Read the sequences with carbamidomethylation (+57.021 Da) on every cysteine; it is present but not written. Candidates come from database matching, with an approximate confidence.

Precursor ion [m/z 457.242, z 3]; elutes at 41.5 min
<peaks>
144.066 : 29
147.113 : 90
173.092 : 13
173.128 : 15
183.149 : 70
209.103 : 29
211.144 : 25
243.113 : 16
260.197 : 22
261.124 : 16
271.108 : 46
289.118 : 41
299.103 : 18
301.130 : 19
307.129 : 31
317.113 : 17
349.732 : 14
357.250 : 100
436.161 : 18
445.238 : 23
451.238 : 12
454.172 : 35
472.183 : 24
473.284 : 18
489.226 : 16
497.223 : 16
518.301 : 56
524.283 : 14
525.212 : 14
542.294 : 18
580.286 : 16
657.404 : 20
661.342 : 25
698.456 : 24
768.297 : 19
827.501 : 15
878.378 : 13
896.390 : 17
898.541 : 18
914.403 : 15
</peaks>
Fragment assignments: 147.113 -> y1, 260.197 -> y2, 357.250 -> y3, 698.456 -> y7, 349.732 -> y7^2, 827.501 -> y8, 898.541 -> y9, 518.301 -> y10^2, 472.183 -> b3, 914.403 -> b8, 317.113 -> b2-H2O, 454.172 -> b3-H2O, 525.212 -> b4-H2O, 768.297 -> b7-H2O, 896.390 -> b8-H2O, 144.066 -> a1, 307.129 -> a2, 451.238 -> precursor-H2O^3, 183.149 -> internal-PI-CO, 209.103 -> internal-HA, 211.144 -> internal-PI, 301.130 -> internal-YH
Top candidate: (ac)-EYHAEGGKVPIK, 99%
Mods: acetylation on the N-terminus | Formula: C62H96N16O19 | Monoisotopic mass: 1368.7038 Da | Protein's organism: Homo sapiens | Measured neutral mass: 1368.704 Da

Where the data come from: The sample material stems from Homo sapiens. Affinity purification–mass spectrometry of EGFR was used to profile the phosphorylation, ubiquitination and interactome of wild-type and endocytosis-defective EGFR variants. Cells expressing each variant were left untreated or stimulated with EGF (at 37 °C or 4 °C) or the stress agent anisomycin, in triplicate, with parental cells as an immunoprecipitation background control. The sample: material: cells; genotype: wild type EGFR; extract: EGFR immunoprecipitate; method: AP-MS, Q Exactive. Protease: trypsin. MS2 fragmentation method: HCD.